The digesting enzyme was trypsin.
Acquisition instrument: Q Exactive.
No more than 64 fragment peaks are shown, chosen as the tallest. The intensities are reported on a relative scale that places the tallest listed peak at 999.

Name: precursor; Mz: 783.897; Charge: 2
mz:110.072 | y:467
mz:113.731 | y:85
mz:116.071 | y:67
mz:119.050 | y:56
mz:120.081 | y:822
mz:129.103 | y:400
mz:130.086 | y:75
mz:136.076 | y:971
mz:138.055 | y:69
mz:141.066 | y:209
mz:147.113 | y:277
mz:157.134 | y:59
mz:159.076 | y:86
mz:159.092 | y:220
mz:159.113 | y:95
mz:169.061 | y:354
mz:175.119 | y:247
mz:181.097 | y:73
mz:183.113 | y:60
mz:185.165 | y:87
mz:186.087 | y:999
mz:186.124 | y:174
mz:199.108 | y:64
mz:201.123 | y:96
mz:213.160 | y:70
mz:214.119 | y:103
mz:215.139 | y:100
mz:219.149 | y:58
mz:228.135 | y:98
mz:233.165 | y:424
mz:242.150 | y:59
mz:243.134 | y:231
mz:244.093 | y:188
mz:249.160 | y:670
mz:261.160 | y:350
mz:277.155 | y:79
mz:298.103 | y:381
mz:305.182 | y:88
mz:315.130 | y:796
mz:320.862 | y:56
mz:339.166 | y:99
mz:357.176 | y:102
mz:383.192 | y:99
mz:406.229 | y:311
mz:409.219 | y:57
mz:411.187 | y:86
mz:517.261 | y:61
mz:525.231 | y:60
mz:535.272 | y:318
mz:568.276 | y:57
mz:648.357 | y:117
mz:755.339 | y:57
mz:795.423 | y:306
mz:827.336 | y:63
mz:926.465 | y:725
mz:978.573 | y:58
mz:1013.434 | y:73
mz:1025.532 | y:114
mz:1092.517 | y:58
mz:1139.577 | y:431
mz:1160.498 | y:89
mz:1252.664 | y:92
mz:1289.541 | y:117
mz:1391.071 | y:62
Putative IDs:
1) ANELNVMFIETSAK: 99%
Modifications: none | Calculated mass: 1565.7759 Da | Explained intensity: 68% | Bond coverage: 11 of 13 | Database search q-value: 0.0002 | Precursor neutral mass: 1565.779 Da | Order not fixed by the main ion series: A1-N2, S12-A13
Marked peaks:
immonium F: 120.081
y1-H2O: 129.103
y1-NH3: 130.086
int SA-H2O: 141.066
y1: 147.113
int SA: 159.076
b2-NH3: 169.061
b2: 186.087
int NV-CO: 186.124
y2-NH3: 201.123
int NV: 214.119
int EL-CO: 215.139
int LN: 228.135
int FI-CO: 233.165
int EL: 243.134
int NE: 244.093
int FI: 261.160
b3-NH3: 298.103
y3: 305.182
b3: 315.130
int NEL-H2O: 339.166
int NEL: 357.176
y4: 406.229
b4-NH3: 411.187
y5-H2O: 517.261
b5-NH3: 525.231
y5: 535.272
y6: 648.357
b7-NH3: 755.339
y7: 795.423
y8: 926.465
y9: 1025.532
y10: 1139.577
y11: 1252.664